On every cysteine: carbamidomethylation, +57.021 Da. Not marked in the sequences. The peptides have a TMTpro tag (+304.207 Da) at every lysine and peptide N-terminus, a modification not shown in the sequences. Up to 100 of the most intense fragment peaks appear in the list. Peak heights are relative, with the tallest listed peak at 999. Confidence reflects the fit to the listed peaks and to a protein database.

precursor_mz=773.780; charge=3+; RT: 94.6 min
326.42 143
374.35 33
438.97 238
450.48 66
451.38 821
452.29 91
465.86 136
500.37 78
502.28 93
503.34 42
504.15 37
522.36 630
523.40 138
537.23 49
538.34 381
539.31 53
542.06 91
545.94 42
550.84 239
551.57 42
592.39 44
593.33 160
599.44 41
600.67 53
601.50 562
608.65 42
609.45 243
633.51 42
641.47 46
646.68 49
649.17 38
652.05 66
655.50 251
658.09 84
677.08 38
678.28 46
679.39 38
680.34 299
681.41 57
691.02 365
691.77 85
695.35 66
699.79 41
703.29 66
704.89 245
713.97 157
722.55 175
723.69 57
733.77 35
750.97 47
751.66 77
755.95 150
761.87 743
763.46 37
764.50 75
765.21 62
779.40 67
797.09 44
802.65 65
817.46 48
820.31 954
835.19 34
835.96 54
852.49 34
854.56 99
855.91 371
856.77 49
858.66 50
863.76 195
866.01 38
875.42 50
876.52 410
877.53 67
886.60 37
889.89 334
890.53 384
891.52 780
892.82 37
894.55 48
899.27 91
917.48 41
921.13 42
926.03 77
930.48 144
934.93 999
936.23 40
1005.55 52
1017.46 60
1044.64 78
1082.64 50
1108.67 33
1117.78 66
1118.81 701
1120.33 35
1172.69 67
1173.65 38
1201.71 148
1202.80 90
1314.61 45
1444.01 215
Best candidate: MGPLNISTPVEPVAASK
P(correct): 99%
Mods: only the fixed ones
Elemental formula: C91[13C]14H177N21[15N]4O30S
Share of listed intensity explained: 60%
Bonds covered: 10 of 16
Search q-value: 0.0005
Protein match: Ubiquitin carboxyl-terminal hydrolase 8 (USP8, P40818)
Organism: Homo sapiens
Order taken from the database: M1-N5, P9-V10, P12-V13
Labelled peaks: 438.97 (y(6)^2); 451.38 (y(1)); 452.29 (y(1) 13C); 465.86 (b(6)^2); 538.34 (y(2)); 539.31 (y(2) 13C); 550.84 (b(8)-H2O^2); 601.50 (y(9)^2); 609.45 (y(3)); 652.05 (y(10)^2); 658.09 (b(10)^2); 680.34 (y(4)); 681.41 (y(4) 13C); 722.55 (b(11)^2); 761.87 (b(12)-H2O^2); 817.46 (b(5)); 820.31 (b(13)^2); 855.91 (b(14)^2); 858.66 (y(6)-H2O); 876.52 (y(6)); 877.53 (y(6) 13C); 891.52 (b(15)^2); 930.48 (b(6)); 934.93 (b(16)^2); 1005.55 (y(7)); 1118.81 (b(8)); 1201.71 (y(9)); 1202.80 (y(9) 13C); 1444.01 (b(11))

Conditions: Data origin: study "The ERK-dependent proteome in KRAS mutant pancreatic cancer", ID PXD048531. Sample from Homo sapiens. Recorded for this sample: material: cultured cells; health: pancreatic ductal adenocarcinoma (KRAS mutant); extract: total peptides (global proteome); multiplexed conditions: SCH772984 1 uM vs vehicle (DMSO), 1 h and 24 h; fraction: 15. Proteolytic enzyme: trypsin. Acquired on Orbitrap Fusion Lumos with CID. Fragment masses are of low resolution, good to about 0.5 m/z.